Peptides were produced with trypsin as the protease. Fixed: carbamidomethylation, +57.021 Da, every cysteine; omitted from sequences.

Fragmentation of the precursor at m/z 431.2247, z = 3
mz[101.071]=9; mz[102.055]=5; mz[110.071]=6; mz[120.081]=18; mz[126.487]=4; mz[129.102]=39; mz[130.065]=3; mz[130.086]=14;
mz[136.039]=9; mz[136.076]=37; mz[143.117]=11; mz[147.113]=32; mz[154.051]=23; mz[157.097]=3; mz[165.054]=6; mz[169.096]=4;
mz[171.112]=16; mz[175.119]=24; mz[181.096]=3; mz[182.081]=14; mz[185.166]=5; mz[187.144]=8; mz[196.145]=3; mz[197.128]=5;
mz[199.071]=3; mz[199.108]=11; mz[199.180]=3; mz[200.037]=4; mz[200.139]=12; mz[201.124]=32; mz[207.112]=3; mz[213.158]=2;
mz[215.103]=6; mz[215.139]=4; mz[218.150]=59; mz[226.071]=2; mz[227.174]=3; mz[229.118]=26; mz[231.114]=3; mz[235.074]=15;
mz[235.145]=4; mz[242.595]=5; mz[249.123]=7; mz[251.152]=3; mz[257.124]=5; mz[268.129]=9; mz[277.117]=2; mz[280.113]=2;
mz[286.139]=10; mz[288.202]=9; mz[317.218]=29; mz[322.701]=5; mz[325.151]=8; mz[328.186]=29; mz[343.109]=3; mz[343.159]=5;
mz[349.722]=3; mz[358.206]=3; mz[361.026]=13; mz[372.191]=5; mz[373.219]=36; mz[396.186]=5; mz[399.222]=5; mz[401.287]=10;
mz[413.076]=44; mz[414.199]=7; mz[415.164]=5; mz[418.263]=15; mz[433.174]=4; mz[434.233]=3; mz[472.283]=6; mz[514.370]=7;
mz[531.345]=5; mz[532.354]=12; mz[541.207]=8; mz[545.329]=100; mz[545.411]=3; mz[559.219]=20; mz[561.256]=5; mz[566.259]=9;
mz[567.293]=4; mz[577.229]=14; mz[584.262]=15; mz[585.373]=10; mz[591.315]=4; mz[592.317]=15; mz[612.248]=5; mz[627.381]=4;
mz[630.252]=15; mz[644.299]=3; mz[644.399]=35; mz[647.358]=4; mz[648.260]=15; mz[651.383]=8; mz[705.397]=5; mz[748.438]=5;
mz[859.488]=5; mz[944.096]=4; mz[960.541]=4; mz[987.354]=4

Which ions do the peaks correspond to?
mz,ion
147.113,y1
218.150,y2
317.218,y3
545.329,y5
644.399,y6
322.701,y6++
859.488,y9
960.541,y10
235.074,b2
433.174,b4
577.229,b6
648.260,b7
129.102,y1-H2O
130.086,y1-NH3
200.139,y2-H2O
201.124,y2-NH3
268.129,b3-CH4SO
415.164,b4-H2O
559.219,b6-H2O
630.252,b7-H2O
286.139,PTS internal
328.186,VDL internal
343.159,PTSG internal
399.222,AVDL internal
414.199,PTSGA internal

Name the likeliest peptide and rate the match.
* SM(+15.99)PTSGAVDLVAK	secure, 99%

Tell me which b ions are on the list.
b2, b4, b6 and b7.

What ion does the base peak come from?
The annotation at m/z 545.329 is y5, which stands for the last 5 residues (DLVAK), charge 1+.